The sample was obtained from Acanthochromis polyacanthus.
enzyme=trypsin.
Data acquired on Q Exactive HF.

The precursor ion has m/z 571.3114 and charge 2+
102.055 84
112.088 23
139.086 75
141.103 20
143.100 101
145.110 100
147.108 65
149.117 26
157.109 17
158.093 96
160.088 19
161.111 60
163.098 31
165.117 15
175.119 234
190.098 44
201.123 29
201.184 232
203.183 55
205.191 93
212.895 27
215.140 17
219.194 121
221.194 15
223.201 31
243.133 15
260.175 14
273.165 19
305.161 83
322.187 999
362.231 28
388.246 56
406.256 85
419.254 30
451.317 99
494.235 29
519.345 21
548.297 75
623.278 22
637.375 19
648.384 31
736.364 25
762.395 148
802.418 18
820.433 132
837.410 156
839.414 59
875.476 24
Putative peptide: [iTRAQ8plex]-TIEGDFR [near certain, 99%]
Formula: C43[13C]7H80N13[15N]O16
Monoisotopic mass: 1140.6082 Da
Error: +0.0 ppm
Explained intensity: 51%
Bond coverage: 5 of 6
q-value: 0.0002
Measured neutral mass: 1140.608 Da
Residues the ladder does not order: G4-D5
Fragment assignments:
* 102.055 = imm E
* 112.088 = imm R-NH3
* 157.109 = y1-H2O
* 158.093 = y1-NH3
* 175.119 = y1
* 215.140 = int IE-CO
* 243.133 = int IE
* 305.161 = y2-NH3
* 322.187 = y2
* 406.256 = b1
* 494.235 = y4
* 519.345 = b2
* 623.278 = y5
* 648.384 = b3
* 736.364 = y6
* 802.418 = b5-H2O
* 820.433 = b5